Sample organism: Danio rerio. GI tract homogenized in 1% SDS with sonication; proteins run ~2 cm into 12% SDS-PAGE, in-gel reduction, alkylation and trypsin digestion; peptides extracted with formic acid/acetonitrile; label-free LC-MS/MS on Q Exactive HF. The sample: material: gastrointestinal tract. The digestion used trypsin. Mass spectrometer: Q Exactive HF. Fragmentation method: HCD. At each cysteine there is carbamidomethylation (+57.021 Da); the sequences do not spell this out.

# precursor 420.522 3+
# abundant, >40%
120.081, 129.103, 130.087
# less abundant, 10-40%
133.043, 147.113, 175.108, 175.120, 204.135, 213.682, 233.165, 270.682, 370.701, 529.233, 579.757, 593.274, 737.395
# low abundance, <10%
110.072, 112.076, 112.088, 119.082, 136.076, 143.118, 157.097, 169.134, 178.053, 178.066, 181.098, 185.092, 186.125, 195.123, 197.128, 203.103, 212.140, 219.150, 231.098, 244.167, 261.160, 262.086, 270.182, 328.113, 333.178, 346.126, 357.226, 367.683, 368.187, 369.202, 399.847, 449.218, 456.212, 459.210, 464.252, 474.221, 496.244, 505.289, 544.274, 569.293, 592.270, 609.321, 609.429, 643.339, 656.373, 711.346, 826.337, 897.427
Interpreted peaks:
147.113	y(1) +K
204.135	y(2) +G
737.395	y(6)
369.202	y(6) 2+
897.427	y(7) +C
449.218	y(7) 2+
529.233	y(8) 2+ +C
579.757	y(9) 2+ +T
203.103	b(2) +TT
129.103	y(1)-H2O
130.087	y(1)-NH3
186.125	y(2)-H2O
185.092	b(2)-H2O
175.108	a(2)
112.088	immonium R-NH3
133.043	immonium C(cam)
136.076	immonium Y
Peptide call: TTCCRTP(ox)YGK, 0.45
Precursor neutral mass: 1258.544 Da